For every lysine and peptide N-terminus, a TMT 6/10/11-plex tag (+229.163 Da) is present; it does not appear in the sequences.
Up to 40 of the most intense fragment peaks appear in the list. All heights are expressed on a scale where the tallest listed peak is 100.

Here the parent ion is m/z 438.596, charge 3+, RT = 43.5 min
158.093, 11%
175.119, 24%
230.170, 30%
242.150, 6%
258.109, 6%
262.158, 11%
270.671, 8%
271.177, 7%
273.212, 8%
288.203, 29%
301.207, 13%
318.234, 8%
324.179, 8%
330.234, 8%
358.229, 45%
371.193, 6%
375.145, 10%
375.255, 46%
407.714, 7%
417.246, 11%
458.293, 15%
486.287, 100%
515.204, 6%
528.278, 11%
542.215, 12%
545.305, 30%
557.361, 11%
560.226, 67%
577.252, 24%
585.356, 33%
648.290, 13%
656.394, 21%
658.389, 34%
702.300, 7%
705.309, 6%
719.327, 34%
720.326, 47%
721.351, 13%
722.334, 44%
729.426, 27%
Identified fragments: y1+ +R = 175.12 | y2+ +I = 288.20 | y3+ +E = 417.25 | y4+ +Q = 545.31 | y5+ +L = 658.39 | y6+ +A = 729.43 | b1+ +Q = 358.23 | b2+ +Q = 486.29 | b3+ +V = 585.36 | b4+ +A = 656.39 | y1-NH3+ = 158.09 | y2-NH3+ = 271.18 | y4-NH3+ = 528.28 | a1+ = 330.23 | a2+ = 458.29 | a3+ = 557.36 | int. LQ = 242.15 | int. QE = 258.11 | int. LQE = 371.19 | cleaved tag = 230.17
Ranked matches: {"QQVALQEIR": "high, 99%"}
Formula: C54[13C]4H101N16[15N]O17 | Calculated monoisotopic mass: 1312.7666 Da | Share of listed intensity explained: 54% | Bond coverage: 8 of 8 | Protein: Short stop, isoform H (shot, A1Z9J3) | Location: 7348-7356

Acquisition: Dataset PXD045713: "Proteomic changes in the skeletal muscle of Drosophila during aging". Sample organism: Drosophila melanogaster. The sample: run type: fraction series; strain: w1118; material: thorax (skeletal muscle), male; mixed conditions: age 1 week and 8 weeks; fraction: 12. Proteins were subjected to digestion with trypsin. Peptides were fragmented with HCD and the spectra were recorded on Orbitrap Fusion.